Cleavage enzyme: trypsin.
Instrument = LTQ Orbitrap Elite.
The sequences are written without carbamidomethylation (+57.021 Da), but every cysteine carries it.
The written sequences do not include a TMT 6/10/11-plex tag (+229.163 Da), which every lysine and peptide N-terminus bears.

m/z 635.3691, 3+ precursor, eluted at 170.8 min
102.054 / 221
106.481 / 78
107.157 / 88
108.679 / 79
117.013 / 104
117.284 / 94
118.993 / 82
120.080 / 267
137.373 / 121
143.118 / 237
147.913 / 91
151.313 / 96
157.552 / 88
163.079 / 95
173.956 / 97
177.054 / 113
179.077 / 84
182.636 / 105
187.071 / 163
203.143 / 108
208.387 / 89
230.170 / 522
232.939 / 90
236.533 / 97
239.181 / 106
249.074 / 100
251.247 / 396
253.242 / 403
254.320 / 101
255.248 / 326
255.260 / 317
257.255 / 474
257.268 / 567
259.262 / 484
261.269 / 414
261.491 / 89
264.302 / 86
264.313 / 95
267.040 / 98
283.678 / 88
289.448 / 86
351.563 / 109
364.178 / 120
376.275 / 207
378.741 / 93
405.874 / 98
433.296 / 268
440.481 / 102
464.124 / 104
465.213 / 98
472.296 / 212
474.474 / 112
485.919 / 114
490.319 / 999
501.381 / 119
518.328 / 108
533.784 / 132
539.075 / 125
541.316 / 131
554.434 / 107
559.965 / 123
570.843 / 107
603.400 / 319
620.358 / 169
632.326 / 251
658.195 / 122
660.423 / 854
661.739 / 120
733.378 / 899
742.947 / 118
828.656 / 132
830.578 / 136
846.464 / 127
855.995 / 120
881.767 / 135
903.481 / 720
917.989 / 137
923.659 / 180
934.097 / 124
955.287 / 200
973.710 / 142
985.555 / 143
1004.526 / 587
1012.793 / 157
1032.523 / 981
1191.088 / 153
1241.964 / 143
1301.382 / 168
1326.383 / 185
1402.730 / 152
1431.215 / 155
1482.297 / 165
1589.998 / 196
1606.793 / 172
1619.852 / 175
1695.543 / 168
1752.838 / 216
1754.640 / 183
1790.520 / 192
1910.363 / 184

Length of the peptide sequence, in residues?
Peptide length = 14 residues.

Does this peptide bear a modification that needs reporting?
No reportable modification.

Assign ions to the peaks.
102.054 imm(E), 230.170 cleaved tag, 376.275 y1, 433.296 y2, 472.296 b2, 490.319 y3, 603.400 y4, 632.326 b3, 660.423 y5, 733.378 b4, 846.464 b5, 903.481 b6, 1004.526 a7, 1032.523 b7

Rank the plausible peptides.
LECTLGEIVGLGGK
Probability: 0.99